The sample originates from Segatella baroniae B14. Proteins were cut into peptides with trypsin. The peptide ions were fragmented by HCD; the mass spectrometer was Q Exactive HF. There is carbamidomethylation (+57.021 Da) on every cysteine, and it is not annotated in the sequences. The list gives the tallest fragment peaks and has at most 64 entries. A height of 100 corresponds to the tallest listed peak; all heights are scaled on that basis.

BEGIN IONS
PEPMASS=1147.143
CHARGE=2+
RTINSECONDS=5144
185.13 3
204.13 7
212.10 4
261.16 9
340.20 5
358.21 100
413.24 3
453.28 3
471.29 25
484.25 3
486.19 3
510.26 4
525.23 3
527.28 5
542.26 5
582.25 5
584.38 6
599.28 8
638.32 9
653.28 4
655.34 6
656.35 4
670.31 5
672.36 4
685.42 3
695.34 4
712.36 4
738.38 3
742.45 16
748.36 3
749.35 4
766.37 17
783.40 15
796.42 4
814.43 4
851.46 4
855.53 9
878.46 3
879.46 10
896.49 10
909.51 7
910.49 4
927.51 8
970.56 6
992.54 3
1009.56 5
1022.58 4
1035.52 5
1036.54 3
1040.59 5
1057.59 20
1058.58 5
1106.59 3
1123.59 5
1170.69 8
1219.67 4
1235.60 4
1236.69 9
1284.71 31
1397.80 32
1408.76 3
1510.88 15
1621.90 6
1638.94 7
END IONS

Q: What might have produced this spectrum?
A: LALDNQQIINLSDIGTLLPGGK
Confidence in the match: almost certain, 99%

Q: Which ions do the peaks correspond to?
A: 185.13 is b2, 204.13 is y2, 212.10 is internal-PGG, 261.16 is y3, 340.20 is y4-H2O, 358.21 is y4, 413.24 is b4, 471.29 is y5, 484.25 is internal-NQQI, 486.19 is internal-DNQQ, 510.26 is b5-NH3, 527.28 is b5, 584.38 is y6, 638.32 is b6-NH3, 655.34 is b6, 685.42 is y7, 742.45 is y8, 766.37 is b7-NH3, 783.40 is b7, 855.53 is y9, 878.46 is b8-H2O, 879.46 is b8-NH3, 896.49 is b8, 970.56 is y10, 992.54 is b9-NH3, 1009.56 is b9, 1057.59 is y11, 1106.59 is b10-NH3, 1123.59 is b10, 1170.69 is y12, 1219.67 is b11-NH3, 1236.69 is b11, 1284.71 is y13, 1397.80 is y14, 1510.88 is y15, 1621.90 is y16-NH3, 1638.94 is y16

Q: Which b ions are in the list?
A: b2, b4, b5, b6, b7, b8, b9, b10 and b11.